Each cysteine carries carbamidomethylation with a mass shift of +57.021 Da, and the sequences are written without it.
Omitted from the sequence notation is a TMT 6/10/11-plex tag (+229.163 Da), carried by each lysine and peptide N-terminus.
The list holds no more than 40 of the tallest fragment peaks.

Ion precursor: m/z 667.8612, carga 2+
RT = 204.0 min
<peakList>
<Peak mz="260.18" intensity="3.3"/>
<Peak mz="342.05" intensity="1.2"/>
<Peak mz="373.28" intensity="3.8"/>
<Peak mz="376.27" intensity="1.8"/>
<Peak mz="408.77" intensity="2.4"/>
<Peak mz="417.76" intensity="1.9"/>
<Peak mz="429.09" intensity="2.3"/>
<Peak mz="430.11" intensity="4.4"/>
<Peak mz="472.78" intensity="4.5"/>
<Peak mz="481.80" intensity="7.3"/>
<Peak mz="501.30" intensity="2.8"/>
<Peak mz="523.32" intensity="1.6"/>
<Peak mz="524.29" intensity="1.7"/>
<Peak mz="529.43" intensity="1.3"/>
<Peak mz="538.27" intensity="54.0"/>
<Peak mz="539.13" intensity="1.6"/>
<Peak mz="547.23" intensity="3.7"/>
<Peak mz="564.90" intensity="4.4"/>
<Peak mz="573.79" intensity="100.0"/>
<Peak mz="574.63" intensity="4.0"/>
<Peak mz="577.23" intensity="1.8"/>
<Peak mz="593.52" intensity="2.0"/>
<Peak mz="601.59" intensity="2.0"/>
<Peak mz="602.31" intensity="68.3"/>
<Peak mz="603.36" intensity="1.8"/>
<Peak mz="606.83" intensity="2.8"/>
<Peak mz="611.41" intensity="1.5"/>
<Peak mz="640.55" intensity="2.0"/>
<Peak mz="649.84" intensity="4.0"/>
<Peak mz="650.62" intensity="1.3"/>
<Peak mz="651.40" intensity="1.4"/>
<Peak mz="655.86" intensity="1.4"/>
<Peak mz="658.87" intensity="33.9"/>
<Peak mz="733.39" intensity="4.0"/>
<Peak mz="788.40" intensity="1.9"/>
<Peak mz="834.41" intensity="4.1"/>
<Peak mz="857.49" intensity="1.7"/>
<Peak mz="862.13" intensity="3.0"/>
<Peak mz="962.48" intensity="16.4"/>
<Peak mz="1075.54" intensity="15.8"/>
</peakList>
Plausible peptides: {"SVMDATQIAGL": "99%"}
Error: -2.7 ppm | Matched intensity: 42% | Bonds covered: 5 of 10 | Cleavage: one end was not made by the enzyme
Peak annotations: y3 at 260.18 | y4 at 373.28 | y5 at 501.30 | b3 at 547.23 | y6 at 602.31 | y6 isotope at 603.36 | prec-18^2+ at 658.87 | b5 at 733.39 | b6 at 834.41 | b7 at 962.48 | b8 at 1075.54

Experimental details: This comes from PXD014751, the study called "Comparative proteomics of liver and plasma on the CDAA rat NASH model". The sample originates from Rattus norvegicus. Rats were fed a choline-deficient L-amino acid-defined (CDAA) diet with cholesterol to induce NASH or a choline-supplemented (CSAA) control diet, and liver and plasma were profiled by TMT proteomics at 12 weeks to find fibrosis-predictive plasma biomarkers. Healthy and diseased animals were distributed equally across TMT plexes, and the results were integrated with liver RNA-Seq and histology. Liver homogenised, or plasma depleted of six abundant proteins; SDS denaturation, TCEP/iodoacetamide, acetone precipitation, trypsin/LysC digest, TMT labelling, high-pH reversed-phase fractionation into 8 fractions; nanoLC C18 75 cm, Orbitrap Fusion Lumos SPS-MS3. Conditions of this sample: strain: Han Wistar (RjHan:WI); time: 12 weeks on diet; diet: CDAA and CSAA animals mixed in one TMT plex. The enzyme used for digestion was trypsin. Note that the data were acquired on Orbitrap Fusion Lumos with CID fragmentation. Fragment tolerance: 0.5 m/z.